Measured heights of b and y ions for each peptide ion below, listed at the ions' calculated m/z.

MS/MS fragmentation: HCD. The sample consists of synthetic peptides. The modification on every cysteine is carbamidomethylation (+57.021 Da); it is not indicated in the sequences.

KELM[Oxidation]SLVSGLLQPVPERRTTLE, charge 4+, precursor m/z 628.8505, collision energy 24
148.060 25 y(1)
258.145 4 b(2)
261.145 1 y(2)
303.152 1 b(5)++
359.694 11 b(6)++
371.229 3 b(3)
409.228 7 b(7)++
452.744 7 b(8)++
480.272 7 y(12)+++
481.255 3 b(9)++
501.272 1 y(8)++
517.967 3 y(13)+++
537.797 11 b(10)++
565.984 14 y(15)+++
594.339 8 b(11)++
599.007 8 y(16)+++
599.333 100 y(10)++
605.296 19 b(5)
658.368 4 b(12)++
663.362 55 y(11)++
718.380 33 b(6)
719.904 60 y(12)++
776.446 15 y(13)++
804.955 41 y(14)++
817.449 21 b(7)
848.473 93 y(15)++
869.476 11 b(16)++
898.007 37 y(16)++
904.481 3 b(8)
961.502 15 b(9)
1074.586 12 b(10)

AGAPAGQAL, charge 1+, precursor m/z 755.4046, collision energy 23
297.156 2 b(4)
331.198 3 y(3)
368.193 9 b(5)
388.219 3 y(4)
425.214 13 b(6)
553.273 39 b(7)
556.309 100 y(6)
624.310 44 b(8)
627.346 13 y(7)

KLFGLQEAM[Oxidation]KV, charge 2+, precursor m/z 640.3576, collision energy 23
242.186 27 b(2)
246.181 35 y(2)
389.255 16 b(3)
393.217 15 y(3)
464.254 14 y(4)
517.771 11 b(9)++
559.360 24 b(5)
581.818 31 b(10)++
593.296 12 y(5)
687.419 21 b(6)
721.355 20 y(6)
816.461 20 b(7)
887.499 22 b(8)
891.460 34 y(8)
1034.534 69 b(9)
1038.529 100 y(9)
1151.613 55 y(10)

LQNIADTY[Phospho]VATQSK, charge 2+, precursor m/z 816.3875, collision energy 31
147.113 4 y(1)
234.145 11 y(2)
242.150 66 b(2)
356.193 72 b(3)
362.203 7 y(3)
463.251 22 y(4)
469.277 12 b(4)
534.288 26 y(5)
540.314 3 b(5)
633.357 14 y(6)
876.386 11 y(7)
977.434 26 y(8)
999.418 3 b(8)
1092.461 40 y(9)
1163.498 100 y(10)
1276.582 16 y(11)
1390.625 33 y(12)

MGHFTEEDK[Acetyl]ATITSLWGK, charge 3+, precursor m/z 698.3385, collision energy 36
147.113 36 y(1)
204.134 46 y(2)
326.128 64 b(3)
390.214 86 y(3)
473.197 35 b(4)
503.298 12 y(4)
574.244 14 b(5)
590.330 43 y(5)
691.377 100 y(6)
703.287 9 b(6)
804.461 43 y(7)
832.329 11 b(7)
905.509 43 y(8)
947.356 48 b(8)
976.546 30 y(9)
1117.462 12 b(9)
1188.499 10 b(10)

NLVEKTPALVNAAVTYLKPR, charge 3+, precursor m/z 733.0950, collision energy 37
175.119 18 y(1)
228.134 63 b(2)
272.172 36 y(2)
327.203 37 b(3)
389.235 9 y(6)++
400.267 22 y(3)
456.245 11 b(4)
483.785 9 b(9)++
513.351 28 y(4)
533.319 10 b(10)++
590.340 9 b(11)++
625.859 11 b(12)++
676.414 22 y(5)
685.388 16 b(6)
756.948 8 y(14)++
777.462 100 y(6)
853.478 26 b(8)
876.530 70 y(7)
947.567 48 y(8)
966.562 22 b(9)
1018.604 32 y(9)
1065.630 16 b(10)
1132.647 62 y(10)
1231.716 15 y(11)

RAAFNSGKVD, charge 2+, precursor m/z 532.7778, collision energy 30
233.113 13 y(2)
299.183 2 b(3)
361.208 5 y(3)
416.725 12 b(8)++
418.230 2 y(4)
446.251 4 b(4)
466.259 100 b(9)++
505.262 1 y(5)
560.294 11 b(5)
647.326 15 b(6)
704.347 55 b(7)
832.442 23 b(8)